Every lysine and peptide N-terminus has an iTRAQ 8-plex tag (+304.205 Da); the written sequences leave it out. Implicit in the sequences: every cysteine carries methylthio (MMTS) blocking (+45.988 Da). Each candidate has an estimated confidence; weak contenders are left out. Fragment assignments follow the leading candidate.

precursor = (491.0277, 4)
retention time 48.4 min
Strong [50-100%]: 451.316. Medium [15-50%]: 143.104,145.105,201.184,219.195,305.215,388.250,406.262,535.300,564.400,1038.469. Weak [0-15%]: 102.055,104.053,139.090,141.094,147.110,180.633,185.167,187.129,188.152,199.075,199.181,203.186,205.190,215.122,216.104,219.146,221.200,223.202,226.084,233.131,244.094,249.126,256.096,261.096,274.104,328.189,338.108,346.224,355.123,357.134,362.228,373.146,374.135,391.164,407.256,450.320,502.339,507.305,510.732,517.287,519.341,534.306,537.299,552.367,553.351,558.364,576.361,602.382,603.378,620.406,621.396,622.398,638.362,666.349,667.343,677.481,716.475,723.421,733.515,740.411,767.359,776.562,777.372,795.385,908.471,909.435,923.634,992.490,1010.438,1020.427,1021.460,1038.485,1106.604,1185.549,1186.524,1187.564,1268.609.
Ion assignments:
- 451.32: y1 +K
- 564.40: y2 +I
- 677.48: y3 +L
- 776.56: y4 +V
- 923.63: y5 +F
- 406.26: b1 +T
- 535.30: b2 +E
- 666.35: b3 +M
- 795.39: b4 +E
- 909.44: b5 +N
- 1038.47: b6 +E
- 1185.55: b7 +F
- 517.29: b2-18
- 777.37: b4-18
- 1021.46: b6-17
- 507.31: a2
- 391.16: int NEF
- 102.06: immonium E
- 104.05: immonium M
- 305.22: cleaved tag
Proposed sequence: TEMENEFVLIK, probability 99%
Mods: only the fixed ones
Chemical formula: C74[13C]14H145N19[15N]2O26S
Calculated monoisotopic mass: 1960.0801 Da
Precursor error: +0.8 ppm
Intensity explained: 45%
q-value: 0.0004
Source protein: Keratin, type II cytoskeletal 8 (KRT8, P05787)
Residues: 187-197
Species: Homo sapiens
Neutral mass: 1960.082 Da
Stretches of unproven order: none

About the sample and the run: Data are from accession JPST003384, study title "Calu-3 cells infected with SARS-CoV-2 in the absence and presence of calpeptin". The sample was sourced from Homo sapiens. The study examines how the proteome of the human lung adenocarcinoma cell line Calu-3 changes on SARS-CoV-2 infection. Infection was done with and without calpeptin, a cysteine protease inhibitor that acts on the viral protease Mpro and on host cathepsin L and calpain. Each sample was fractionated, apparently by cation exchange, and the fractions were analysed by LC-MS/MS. Sample details: strain: Calu-3; material: cells. Enzyme: trypsin. Data acquired on TripleTOF 5600.